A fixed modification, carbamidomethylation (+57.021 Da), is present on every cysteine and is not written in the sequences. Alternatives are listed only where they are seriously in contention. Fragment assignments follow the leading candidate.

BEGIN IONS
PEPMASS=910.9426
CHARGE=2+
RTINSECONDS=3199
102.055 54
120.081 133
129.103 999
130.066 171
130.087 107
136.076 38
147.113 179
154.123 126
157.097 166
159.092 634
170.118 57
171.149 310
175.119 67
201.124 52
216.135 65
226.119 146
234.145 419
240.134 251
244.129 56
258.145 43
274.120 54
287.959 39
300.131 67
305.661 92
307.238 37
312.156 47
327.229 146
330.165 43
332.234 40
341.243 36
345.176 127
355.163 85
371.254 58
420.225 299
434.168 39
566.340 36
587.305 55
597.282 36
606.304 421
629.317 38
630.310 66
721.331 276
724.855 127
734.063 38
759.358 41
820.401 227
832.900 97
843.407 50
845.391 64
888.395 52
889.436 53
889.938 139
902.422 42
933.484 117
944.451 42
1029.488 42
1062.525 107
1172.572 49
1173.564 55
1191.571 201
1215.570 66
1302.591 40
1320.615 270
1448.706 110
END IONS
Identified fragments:
* 129.103 = a1+
* 159.092 = immonium W
* 606.304 = y4+
* 234.145 = y2+
* 420.225 = y3+
* 721.331 = y5+
* 1320.615 = y10+
* 240.134 = EK-H2O internal
* 820.401 = y6+
* 1191.571 = y9+
* 147.113 = y1+
* 157.097 = b1+
* 226.119 = b2-H2O+
* 724.855 = y11++
* 345.176 = a3+
* 933.484 = y7+
* 1448.706 = y11+
* 130.087 = y1-NH3+
* 1062.525 = y8+
* 832.900 = y13++
* 355.163 = b3-H2O+
* 630.310 = b5+
* 1215.570 = b10+
* 216.135 = a2+
* 244.129 = b2+
* 1173.564 = y9-H2O+
* 274.120 = WS internal
* 102.055 = immonium E
* 888.395 = b7+
* 258.145 = EK internal
* 902.422 = precursor-NH3++
* 759.358 = b6+
* 1302.591 = y10-H2O+
Match: (carb)-LSEKEEEIVDWWSK
Probability correct: 0.90
Other contenders: none
PTMs: carbamylation on the N-terminus
Formula: C82H121N19O28
Explained intensity: 73%
Bonds covered: 13 of 13
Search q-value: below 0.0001
Taxon: Mus musculus

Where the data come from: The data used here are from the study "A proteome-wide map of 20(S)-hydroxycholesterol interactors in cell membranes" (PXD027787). The sample analysed here came from Mus musculus. The sample: strain: NIH3T3; material: cell lysate; extract: biotinylated 20(S)-hydroxycholesterol probe pulldown. Protease: trypsin. Fragmented by HCD.